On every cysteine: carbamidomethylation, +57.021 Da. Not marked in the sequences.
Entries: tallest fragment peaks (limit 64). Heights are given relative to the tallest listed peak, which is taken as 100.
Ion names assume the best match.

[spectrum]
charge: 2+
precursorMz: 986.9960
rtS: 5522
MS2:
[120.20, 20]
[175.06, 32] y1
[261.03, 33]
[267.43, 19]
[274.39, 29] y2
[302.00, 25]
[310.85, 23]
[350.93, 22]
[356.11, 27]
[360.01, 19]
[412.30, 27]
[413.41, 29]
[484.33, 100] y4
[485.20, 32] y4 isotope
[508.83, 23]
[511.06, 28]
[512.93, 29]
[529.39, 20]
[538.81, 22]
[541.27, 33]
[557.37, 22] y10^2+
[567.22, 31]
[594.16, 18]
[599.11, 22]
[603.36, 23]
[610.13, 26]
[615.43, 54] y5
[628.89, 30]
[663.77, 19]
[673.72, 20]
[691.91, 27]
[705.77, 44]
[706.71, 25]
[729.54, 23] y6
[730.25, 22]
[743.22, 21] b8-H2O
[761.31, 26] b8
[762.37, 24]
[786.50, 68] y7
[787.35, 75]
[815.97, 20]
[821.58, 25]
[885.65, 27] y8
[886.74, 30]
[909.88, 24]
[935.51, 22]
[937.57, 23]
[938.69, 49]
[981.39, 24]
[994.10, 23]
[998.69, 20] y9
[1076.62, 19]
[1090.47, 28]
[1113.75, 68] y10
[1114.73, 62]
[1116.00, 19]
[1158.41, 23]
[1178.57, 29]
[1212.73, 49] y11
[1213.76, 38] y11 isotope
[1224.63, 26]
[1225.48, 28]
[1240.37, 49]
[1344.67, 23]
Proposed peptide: AASVDGEMVDLVGNMPLVR
Estimated confidence: 99%
Chemical formula: C83H141N23O28S2
Calculated monoisotopic mass: 1971.9758 Da
Error: +0.8 ppm
Share of listed intensity explained: 31%
Backbone bonds with an ion: 10 of 18
Measured neutral mass: 1971.977 Da
Order not shown by the fragments: A1-M8, P16-L17

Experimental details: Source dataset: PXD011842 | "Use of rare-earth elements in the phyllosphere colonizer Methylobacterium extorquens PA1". Material from Methylorubrum extorquens PA1 was analysed. Proteolysis: trypsin. Acquisition: HCD on Orbitrap Fusion. Low-resolution MS/MS; allow 0.5 m/z on fragment masses.